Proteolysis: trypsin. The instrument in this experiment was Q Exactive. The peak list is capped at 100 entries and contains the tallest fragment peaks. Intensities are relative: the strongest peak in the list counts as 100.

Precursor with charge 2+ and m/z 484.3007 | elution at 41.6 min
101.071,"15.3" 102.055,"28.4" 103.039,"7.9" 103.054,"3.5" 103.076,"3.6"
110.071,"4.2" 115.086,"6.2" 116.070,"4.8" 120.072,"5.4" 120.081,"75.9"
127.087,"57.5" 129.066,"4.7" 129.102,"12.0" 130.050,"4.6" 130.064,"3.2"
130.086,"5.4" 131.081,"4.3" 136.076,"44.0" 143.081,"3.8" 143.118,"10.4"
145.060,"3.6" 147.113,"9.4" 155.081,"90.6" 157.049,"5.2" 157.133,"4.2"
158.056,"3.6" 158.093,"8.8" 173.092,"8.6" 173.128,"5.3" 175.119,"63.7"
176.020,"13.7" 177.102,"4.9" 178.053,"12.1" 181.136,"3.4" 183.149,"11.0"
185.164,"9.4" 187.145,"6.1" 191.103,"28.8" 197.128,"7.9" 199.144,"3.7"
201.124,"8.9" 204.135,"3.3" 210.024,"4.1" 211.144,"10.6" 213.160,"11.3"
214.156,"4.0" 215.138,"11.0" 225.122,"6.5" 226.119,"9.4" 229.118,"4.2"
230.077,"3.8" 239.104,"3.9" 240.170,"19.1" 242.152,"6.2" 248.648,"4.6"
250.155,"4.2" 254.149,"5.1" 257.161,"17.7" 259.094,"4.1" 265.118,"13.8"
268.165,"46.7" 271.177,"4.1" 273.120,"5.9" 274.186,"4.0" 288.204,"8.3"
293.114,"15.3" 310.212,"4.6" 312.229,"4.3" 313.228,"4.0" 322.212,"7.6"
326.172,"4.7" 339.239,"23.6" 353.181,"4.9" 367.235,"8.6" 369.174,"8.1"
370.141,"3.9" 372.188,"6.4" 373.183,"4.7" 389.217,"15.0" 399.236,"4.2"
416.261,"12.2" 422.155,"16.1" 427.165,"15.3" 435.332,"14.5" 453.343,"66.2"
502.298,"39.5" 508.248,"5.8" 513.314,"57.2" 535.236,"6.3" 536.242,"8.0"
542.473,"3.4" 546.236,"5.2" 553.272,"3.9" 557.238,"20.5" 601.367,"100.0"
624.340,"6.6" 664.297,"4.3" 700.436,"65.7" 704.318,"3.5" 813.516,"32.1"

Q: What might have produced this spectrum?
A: GPLVVLVDR
Probability: 0.99

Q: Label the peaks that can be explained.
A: 127.087 a2, 155.081 b2, 158.093 y1-17, 175.119 y1, 240.170 a3, 250.155 b3-18, 268.165 b3, 273.120 y2-17, 310.212 internal PLV, 312.229 internal LVV, 339.239 a4, 367.235 b4, 372.188 y3-17, 389.217 y3, 502.298 y4, 601.367 y5, 700.436 y6, 813.516 y7